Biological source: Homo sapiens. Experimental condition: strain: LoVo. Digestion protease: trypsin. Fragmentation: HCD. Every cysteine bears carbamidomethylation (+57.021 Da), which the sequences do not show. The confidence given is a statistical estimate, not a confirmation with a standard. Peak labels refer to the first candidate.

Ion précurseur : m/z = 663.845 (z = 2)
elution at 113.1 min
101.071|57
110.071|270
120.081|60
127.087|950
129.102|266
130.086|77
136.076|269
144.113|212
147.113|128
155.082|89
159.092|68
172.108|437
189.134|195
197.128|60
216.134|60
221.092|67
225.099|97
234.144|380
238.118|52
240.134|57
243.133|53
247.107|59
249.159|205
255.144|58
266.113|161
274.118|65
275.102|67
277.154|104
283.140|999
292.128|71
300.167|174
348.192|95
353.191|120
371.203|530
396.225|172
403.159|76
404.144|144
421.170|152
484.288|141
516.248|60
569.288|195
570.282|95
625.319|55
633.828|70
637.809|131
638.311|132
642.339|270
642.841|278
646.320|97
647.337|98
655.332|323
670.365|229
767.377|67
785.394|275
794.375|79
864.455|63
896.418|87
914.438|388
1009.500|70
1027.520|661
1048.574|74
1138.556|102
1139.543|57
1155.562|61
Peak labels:
* 101.071 = imm Q
* 110.071 = imm H
* 129.102 = y1-H2O+
* 130.086 = y1-NH3+
* 144.113 = a1+
* 147.113 = y1+
* 159.092 = imm W
* 172.108 = b1+
* 216.134 = y2-H2O+
* 225.099 = internal HS
* 234.144 = y2+
* 243.133 = internal LE
* 283.140 = b2-NH3+
* 300.167 = b2+
* 353.191 = y3-H2O+
* 371.203 = y3+
* 396.225 = b3-NH3+
* 484.288 = y4+
* 569.288 = y9-H2O++
* 655.332 = p-NH3++
* 670.365 = y5+
* 767.377 = y6-H2O+
* 785.394 = y6+
* 896.418 = y7-H2O+
* 914.438 = y7+
* 1009.500 = y8-H2O+
* 1027.520 = y8+
* 1138.556 = y9-NH3+
Rank 1: [Carbamyl]-KQLEDWLHSK
Estimated confidence: confident
Other candidates: none found
Modified residues: carbamylation on the N-terminus; Formula: C59H91N17O18; Species: Homo sapiens; Precursor neutral mass: 1325.675 Da